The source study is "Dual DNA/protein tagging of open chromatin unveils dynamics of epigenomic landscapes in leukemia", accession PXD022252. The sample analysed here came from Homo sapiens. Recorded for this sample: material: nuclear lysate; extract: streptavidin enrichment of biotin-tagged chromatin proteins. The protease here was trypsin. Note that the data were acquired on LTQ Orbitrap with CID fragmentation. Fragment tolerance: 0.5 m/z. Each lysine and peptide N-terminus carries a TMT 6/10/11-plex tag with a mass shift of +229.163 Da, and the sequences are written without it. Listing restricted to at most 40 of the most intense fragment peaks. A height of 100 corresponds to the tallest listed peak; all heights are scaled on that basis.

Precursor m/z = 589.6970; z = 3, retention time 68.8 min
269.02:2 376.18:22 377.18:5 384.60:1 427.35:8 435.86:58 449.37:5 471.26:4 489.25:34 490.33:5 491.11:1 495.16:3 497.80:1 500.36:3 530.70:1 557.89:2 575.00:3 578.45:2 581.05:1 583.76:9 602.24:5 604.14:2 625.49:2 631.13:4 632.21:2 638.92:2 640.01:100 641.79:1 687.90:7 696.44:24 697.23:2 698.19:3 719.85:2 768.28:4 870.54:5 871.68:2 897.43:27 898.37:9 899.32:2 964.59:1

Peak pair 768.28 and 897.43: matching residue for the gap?
Gap 129.15: glutamate (E), residue mass 129.04.

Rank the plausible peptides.
1) QLPSIEPGNLLK [almost certain, 99%]

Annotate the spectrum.
376.18 y1
489.25 y2
602.24 y3
870.54 y6
435.86 y6^2
500.36 y7^2
768.28 b5
897.43 b6
449.37 b6^2
640.01 b10^2
696.44 b11^2 or y11-18^2
377.18 y1 isotope
490.33 y2 isotope
871.68 y6 isotope
898.37 b6 isotope